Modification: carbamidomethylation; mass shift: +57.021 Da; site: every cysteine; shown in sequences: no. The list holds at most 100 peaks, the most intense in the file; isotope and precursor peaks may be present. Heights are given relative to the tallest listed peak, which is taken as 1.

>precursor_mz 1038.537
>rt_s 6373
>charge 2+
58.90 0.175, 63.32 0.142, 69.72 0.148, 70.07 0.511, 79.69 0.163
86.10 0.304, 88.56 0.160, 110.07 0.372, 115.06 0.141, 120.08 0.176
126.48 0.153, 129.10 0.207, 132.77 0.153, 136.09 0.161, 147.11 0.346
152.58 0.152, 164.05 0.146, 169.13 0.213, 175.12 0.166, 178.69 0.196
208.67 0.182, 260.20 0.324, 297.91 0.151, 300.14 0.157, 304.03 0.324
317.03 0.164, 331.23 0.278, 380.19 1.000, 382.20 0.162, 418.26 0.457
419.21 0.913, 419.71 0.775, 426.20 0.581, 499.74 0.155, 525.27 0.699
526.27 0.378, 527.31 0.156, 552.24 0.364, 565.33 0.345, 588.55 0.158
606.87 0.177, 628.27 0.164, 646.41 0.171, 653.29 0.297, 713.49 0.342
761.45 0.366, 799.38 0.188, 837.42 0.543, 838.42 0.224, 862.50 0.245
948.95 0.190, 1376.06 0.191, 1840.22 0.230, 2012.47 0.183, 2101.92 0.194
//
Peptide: LEHGDTYIDGITPVFSALK (99%)
PTMs: none; Molecular formula: C95H146N22O30; Theoretical neutral mass: 2075.0575 Da; Bond coverage: 10 of 18; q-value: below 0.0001; Protein match: Fatty acid synthase subunit beta, fungi type (CNAG_02099, J9VVH4); Location: 2453-2471; Taxon: Cryptococcus neoformans; Precursor neutral mass: 2075.059 Da; Stretches of unproven order: L1-H3, G4-D5, Y7-I11, P13-V14
Annotated peaks:
70.07  imm(P)
86.10  imm(L/I)
110.07  imm(H)
120.08  imm(F)
129.10  y1-H2O
147.11  y1
260.20  y2
331.23  y3
380.19  b3
418.26  y4
552.24  b5
565.33  y5
653.29  b6
761.45  y7
862.50  y8

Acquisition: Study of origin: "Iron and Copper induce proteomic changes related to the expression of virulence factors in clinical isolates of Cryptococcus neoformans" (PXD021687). This one is from Cryptococcus neoformans VNI. Conditions of this sample: strain: clinical isolate 2807 (VNI); material: cytoplasmic protein extract of yeast cells; medium: minimal medium. Digestion of the proteins employed trypsin. The measurements were made on Q Exactive HF.